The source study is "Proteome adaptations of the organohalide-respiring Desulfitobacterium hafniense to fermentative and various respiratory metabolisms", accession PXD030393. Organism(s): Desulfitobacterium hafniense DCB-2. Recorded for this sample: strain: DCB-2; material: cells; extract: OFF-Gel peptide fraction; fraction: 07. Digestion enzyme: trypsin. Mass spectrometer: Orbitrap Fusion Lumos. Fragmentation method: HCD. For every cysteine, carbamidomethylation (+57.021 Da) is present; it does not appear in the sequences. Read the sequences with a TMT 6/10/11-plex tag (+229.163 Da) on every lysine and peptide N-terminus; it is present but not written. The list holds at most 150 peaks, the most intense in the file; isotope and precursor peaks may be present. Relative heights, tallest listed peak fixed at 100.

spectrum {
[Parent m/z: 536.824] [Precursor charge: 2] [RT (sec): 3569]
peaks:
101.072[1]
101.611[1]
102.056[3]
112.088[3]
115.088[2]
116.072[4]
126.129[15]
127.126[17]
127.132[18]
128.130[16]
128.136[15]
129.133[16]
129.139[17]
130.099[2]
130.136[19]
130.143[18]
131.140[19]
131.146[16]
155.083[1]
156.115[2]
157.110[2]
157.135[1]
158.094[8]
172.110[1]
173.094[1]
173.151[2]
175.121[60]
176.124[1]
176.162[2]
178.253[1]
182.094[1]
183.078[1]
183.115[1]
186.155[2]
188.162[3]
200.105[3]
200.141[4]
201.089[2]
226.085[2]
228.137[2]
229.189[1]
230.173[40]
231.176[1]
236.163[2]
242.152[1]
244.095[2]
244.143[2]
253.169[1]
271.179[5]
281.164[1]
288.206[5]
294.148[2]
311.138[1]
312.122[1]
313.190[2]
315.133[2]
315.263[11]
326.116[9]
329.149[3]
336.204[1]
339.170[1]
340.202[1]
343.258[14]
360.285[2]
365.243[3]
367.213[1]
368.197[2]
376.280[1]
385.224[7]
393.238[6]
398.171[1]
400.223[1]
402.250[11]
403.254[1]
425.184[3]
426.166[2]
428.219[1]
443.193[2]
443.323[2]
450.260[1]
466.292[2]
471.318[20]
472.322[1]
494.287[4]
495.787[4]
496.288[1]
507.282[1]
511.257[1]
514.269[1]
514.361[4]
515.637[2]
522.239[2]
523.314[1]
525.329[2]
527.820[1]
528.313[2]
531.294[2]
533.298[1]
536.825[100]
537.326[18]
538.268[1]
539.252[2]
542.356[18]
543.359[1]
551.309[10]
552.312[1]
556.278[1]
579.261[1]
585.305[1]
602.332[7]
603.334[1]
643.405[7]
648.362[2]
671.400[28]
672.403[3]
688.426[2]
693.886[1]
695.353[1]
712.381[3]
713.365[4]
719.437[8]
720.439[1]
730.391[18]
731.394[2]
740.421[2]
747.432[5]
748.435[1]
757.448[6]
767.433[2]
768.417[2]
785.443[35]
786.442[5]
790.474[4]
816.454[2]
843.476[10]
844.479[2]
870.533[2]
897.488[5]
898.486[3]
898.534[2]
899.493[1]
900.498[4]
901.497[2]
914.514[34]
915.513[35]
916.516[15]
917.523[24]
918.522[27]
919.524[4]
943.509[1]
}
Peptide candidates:
1. IQAENIR 99%
Elemental formula: C43[13C]4H82N13[15N]O14
Matched intensity: 69%
Bonds covered: 6 of 6
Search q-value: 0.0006
Source protein: Methyltransferase domain-containing protein (Dhaf_4259, B8FUJ4)
Location: 78-84
Protein's organism: Desulfitobacterium hafniense
Precursor neutral mass: 1071.633 Da
Order taken from the database: none
Fragment annotation: y1 at 175.121 | y2 at 288.206 | y3 at 402.250 | y4 at 531.294 | y5 at 602.332 | y6 at 730.391 | b1 at 343.258 | b2 at 471.318 | b3 at 542.356 | b4 at 671.400 | b5 at 785.443 | b6 at 898.534 | y1-H2O at 157.110 | y1-NH3 at 158.094 | y2-NH3 at 271.179 | y3-NH3 at 385.224 | y4-NH3 at 514.269 | y5-NH3 at 585.305 | y6-H2O at 712.381 | y6-NH3 at 713.365 | b3-NH3 at 525.329 | b5-H2O at 767.433 | b5-NH3 at 768.417 | a1 at 315.263 | a2 at 443.323 | a3 at 514.361 | a4 at 643.405 | a5 at 757.448 | a6 at 870.533 | precursor-H2O++ at 527.820 | precursor-NH3++ at 528.313 | precursor++ at 536.825 | internal-QA-CO at 172.110 | internal-AE-CO at 173.094 | internal-AE-H2O at 183.078 | internal-QA at 200.105 | internal-NI-CO at 200.141 | internal-AE at 201.089 | internal-EN-H2O at 226.085 | internal-NI at 228.137 | internal-EN at 244.095 | internal-QAE-H2O at 311.138 | internal-AEN at 315.133 | internal-QAE at 329.149 | internal-AENI at 428.219 | internal-QAEN at 443.193 | Imm-Q at 101.072 | Imm-E at 102.056 | Imm-R-NH3 at 112.088 | tag ion at 230.173 | tag reporter at 126.129 | tag reporter at 127.126 | tag reporter at 127.132 | tag reporter at 128.130 | tag reporter at 128.136 | tag reporter at 129.133 | tag reporter at 129.139 | tag reporter at 130.136 | tag reporter at 130.143 | tag reporter at 131.140 | tag reporter at 131.146 | y1 iso1 at 176.124 | tag ion iso1 at 231.176 | y3 iso1 at 403.254 | b2 iso1 at 472.322 | precursor++ iso1 at 537.326 | b3 iso1 at 543.359 | y5 iso1 at 603.334 | b4 iso1 at 672.403 | y6 iso1 at 731.394 | b5 iso1 at 786.442